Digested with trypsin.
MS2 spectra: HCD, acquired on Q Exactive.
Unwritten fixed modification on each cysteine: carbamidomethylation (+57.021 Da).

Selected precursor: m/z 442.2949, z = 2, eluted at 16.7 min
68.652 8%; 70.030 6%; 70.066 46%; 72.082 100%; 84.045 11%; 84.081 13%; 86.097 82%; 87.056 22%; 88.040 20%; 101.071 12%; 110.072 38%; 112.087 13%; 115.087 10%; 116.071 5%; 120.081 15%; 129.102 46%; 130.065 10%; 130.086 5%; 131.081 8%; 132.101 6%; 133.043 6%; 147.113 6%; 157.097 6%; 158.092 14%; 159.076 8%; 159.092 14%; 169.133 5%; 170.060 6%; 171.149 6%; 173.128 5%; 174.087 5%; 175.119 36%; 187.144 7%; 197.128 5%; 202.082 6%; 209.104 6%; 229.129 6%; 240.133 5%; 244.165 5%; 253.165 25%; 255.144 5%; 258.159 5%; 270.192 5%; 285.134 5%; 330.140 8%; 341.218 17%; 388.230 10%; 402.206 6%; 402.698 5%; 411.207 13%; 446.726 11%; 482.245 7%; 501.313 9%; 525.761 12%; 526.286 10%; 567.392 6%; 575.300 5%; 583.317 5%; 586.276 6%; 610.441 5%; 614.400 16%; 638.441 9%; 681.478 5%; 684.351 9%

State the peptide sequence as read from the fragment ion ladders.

A precursor at m/z 442.2949 with charge 2+ means a neutral mass of 882.575 Da.

y series read C-terminus first; origin at water plus a proton (19.018):
y1 175.119: +156.101 = R
y(n) 388.230: +213.111 = a gap, perhaps G + R, or N + V
y(n) 501.313: +113.083 = L/I
y(n) 614.400: +113.087 = L/I
Last y ion to MH+: 269.18 = a gap, perhaps L/I + R

b ions in order from the N-terminus, measured from a proton (1.007):
b2 270.192: +269.185 = a gap, perhaps L/I + R
b(n) 567.392: +297.200 = a gap that this step does not resolve
b(n) 638.441: +71.049 = A
Step from the last b ion to MH+ less water: 227.13 = a gap, perhaps A + R, or L/I + N, or Q + V

From b 567.392, y 388.230 and the neutral mass: 71.03 = A
From b 638.441, y 175.119 and the neutral mass: 71.03 = A

These singly charged ions give only part of the sequence: (269.185 Da)LLAAAR. Read L as L or I.

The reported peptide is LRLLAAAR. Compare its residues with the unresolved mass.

- LR: calculated 269.185, observed 269.185
The peptide's calculated mass is 882.576 Da.

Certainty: firm
Marked peaks: 86.097 = imm(L/I), 112.087 = imm(R-NH3), 158.092 = y1-NH3, 175.119 = y1, 229.129 = y2-NH3, 253.165 = b2-NH3, 270.192 = b2, 388.230 = y4, 501.313 = y5, 567.392 = b5, 610.441 = a6, 614.400 = y6, 638.441 = b6